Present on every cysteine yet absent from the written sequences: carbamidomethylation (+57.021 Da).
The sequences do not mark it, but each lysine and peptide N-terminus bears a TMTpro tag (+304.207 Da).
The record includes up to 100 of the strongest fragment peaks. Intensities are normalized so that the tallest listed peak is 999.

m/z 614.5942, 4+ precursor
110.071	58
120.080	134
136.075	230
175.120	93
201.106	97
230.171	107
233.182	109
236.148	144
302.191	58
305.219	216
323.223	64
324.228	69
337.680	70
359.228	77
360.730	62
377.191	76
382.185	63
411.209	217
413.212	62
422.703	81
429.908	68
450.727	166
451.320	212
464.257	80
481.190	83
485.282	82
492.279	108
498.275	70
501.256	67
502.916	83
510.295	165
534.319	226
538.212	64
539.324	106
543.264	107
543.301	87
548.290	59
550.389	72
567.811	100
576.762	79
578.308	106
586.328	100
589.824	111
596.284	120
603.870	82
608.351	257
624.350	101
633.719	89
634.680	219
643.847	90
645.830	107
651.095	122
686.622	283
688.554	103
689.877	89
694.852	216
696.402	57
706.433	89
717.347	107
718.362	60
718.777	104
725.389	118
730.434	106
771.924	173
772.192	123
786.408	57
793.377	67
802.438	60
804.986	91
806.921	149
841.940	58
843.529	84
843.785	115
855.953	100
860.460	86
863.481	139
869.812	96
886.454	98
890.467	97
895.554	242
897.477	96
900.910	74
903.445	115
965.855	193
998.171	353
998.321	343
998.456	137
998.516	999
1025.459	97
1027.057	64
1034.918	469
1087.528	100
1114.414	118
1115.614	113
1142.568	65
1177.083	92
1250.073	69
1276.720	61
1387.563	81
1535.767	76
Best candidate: QTPVLYAMLDHSRSTK
Match confidence: 0.90
Other contenders: none found
Modifications: only the fixed ones; Chemical formula: C96[13C]14H181N25[15N]4O31S; Precursor mass error: -3.0 ppm; Bonds covered: 9 of 15; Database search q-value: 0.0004; Protein: Myelin protein P0 (MPZ, P25189); Taxon: Homo sapiens; Residues whose order the peaks leave open: Q1-T2, P3-V4, H11-T15
Peaks accounted for: 110.071: Imm-H, 136.075: Imm-Y, 451.320: y1+, 510.295: y6++, 534.319: b2+, 567.811: y7++, 624.350: y8++, 689.877: y9++, 725.389: y10++, 730.434: b4+, 806.921: y11++, 843.529: b5+, 863.481: y12++

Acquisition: The sample material stems from Homo sapiens. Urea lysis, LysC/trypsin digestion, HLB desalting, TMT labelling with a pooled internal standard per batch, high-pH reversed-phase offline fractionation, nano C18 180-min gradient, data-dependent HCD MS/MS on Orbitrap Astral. Conditions of this sample: run type: fraction series; material: spinal cord tissue; extract: high-pH reversed-phase peptide fraction; fraction: 23. Cleavage enzyme: trypsin. Instrument used: Orbitrap Astral. Fragmentation used: HCD.